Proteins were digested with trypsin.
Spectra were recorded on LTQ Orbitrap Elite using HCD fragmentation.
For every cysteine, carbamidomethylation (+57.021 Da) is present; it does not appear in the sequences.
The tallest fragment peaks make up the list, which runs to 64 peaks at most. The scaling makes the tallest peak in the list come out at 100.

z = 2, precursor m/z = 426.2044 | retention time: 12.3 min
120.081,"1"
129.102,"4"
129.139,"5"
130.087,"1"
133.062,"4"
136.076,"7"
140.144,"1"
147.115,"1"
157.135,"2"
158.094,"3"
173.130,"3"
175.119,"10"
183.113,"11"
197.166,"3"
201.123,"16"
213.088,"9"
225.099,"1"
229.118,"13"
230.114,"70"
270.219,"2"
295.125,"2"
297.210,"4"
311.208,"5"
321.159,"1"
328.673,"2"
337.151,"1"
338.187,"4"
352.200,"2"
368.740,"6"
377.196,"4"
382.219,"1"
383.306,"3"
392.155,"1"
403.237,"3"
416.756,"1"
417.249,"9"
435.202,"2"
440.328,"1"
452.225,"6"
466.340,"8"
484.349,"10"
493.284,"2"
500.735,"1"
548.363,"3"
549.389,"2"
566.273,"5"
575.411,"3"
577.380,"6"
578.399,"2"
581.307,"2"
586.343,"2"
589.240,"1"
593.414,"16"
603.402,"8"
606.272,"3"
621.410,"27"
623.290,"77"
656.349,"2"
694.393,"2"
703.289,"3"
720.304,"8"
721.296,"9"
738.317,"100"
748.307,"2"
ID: LDGNNYR
Probability correct: 0.98
Next best: none in contention
Modified residues: none; Mass error: +1.1 ppm; Bond coverage: 6 of 6; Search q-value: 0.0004; Residues the ladder does not order: none
What each peak is: y1 +R at 175.119 | y2 +Y at 338.187 | y3 +N at 452.225 | y4 +N at 566.273 | y5 +G at 623.290 | y6 +D at 738.317 | b2 +LD at 229.118 | y1-NH3 at 158.094 | y2-NH3 at 321.159 | y3-NH3 at 435.202 | y6-H2O at 720.304 | y6-NH3 at 721.296 | a2 at 201.123 | NNY internal at 392.155 | imm(Y) at 136.076